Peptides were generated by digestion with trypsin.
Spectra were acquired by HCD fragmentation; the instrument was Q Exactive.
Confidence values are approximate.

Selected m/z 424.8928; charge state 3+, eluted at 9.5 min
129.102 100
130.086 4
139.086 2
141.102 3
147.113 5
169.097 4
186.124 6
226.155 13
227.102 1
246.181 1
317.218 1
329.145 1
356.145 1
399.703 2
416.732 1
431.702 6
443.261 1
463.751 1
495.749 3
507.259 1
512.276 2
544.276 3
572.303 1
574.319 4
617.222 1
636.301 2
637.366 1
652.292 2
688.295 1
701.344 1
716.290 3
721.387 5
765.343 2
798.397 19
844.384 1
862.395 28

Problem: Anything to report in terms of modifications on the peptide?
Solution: Yes, it has oxidation on M8.

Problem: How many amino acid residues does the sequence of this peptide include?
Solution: It has 11 residues.

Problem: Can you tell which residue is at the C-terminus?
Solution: Lysine, symbol K.

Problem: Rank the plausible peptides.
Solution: GKPKPEEM(ox)NVK (99%)

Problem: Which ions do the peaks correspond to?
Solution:
- y1-H2O, 129.102
- y1-NH3, 130.086
- y1, 147.113
- b2-NH3, 169.097
- b2, 186.124
- y2, 246.181
- int. PEE, 356.145
- y7-CH4SO 2+, 399.703
- y7 2+, 431.702
- y4-CH4SO, 443.261
- y8-CH4SO 2+, 463.751
- y8 2+, 495.749
- y4, 507.259
- y9-CH4SO 2+, 512.276
- y9 2+, 544.276
- y5-CH4SO, 572.303
- int. PEEM(ox)N, 617.222
- y5, 636.301
- b6, 637.366
- y6-CH4SO, 701.344
- int. PEEM(ox)NV, 716.290
- y6, 765.343
- y7-CH4SO, 798.397
- y7-H2O, 844.384
- y7, 862.395